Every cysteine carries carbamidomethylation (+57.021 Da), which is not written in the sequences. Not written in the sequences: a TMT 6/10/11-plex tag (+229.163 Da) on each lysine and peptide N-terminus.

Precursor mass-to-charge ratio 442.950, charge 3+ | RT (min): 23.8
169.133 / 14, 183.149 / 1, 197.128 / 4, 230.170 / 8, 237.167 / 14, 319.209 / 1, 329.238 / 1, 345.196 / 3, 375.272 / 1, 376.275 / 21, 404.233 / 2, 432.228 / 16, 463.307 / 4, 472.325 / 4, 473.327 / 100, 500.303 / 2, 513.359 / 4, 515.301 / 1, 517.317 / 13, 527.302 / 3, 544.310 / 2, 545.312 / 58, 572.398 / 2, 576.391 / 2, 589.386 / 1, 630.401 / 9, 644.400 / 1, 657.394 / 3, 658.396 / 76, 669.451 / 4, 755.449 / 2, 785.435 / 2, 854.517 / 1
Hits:
  DSLLPVPK (confident)
Monoisotopic mass: 1325.8324 Da
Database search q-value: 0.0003
Protein's organism: Chaetomium thermophilum
Neutral mass: 1325.828 Da
Fragment annotation:
  169.13 int. PV-28
  197.13 int. PV
  230.17 cleaved tag
  237.17 y2^2
  345.20 b1
  376.28 y1
  404.23 a2
  432.23 b2
  473.33 y2
  517.32 a3
  527.30 b3-18
  545.31 b3
  572.40 y3
  630.40 a4
  658.40 b4
  669.45 y4
  755.45 b5
  854.52 b6

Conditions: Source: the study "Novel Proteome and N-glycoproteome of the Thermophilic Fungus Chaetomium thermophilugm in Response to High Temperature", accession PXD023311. The sample analysed here came from Thermochaetoides thermophila. Sample conditions: strain: CGMCC 3.17990; material: mycelium; medium: CCM medium; time: 3 days growth; temperature: 30, 50 and 55 °C mixed in one TMT set; fraction: 11. Proteins were cut into peptides with trypsin. Instrument used: Q Exactive Plus. Fragmentation used: HCD.